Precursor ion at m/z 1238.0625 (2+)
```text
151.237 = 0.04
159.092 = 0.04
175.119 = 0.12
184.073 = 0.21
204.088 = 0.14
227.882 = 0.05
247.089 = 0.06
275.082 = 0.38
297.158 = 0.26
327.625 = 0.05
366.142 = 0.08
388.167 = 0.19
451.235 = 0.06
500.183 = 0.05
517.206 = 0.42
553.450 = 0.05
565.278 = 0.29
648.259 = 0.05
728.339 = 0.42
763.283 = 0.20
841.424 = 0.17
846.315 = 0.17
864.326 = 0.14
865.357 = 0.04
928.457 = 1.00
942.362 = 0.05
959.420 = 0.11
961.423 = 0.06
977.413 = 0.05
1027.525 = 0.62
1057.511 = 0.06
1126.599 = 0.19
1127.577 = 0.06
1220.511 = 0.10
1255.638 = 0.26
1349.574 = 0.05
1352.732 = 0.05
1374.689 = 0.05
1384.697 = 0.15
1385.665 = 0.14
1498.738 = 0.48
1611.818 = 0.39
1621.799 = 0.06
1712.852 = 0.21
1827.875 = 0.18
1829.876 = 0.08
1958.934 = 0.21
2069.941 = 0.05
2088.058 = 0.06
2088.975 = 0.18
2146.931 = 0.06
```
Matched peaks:
175.119 → y1 +R
451.235 → y3 +FE
565.278 → y4 +N
728.339 → y5 +Y
841.424 → y6 +L
928.457 → y7 +S
1027.525 → y8 +V
1126.599 → y9 +V
1255.638 → y10 +E
1384.697 → y11 +E
1498.738 → y12 +N
1611.818 → y13 +L
1712.852 → y14 +T
1827.875 → y15 +D
1958.934 → y16 +M
275.082 → b2 +(+57.02)-GC(+57.02)
388.167 → b3 +I
517.206 → b4 +E
648.259 → b5 +M
763.283 → b6 +D
864.326 → b7 +T
977.413 → b8 +L
1220.511 → b10 +NE
2069.941 → y17-H2O
846.315 → b7-H2O
247.089 → a2
Candidate peptides:
1. (+57.02)-GC(+57.02)IEMDTLNEEVVSLYNFER [strong, 85%]
Modifications: carbamidomethylation on the N-terminus and carbamidomethylation on C2 | Formula: C105H163N27O38S2 | Theoretical neutral mass: 2474.1094 Da | Precursor error: +0.4 ppm | Bonds covered: 17 of 19 | From protein: Laminin subunit alpha-5 (LAMA5, O15230) | Organism: Homo sapiens | Observed mass: 2474.110 Da

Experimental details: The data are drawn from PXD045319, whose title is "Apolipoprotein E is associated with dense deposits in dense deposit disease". The sample was prepared from Homo sapiens. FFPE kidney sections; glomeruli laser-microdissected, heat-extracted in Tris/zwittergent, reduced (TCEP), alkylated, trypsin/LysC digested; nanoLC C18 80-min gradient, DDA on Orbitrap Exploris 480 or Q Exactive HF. Sample conditions: material: laser-microdissected glomeruli (FFPE kidney biopsy); clinical group: C3 glomerulonephritis. Digestion enzyme: trypsin.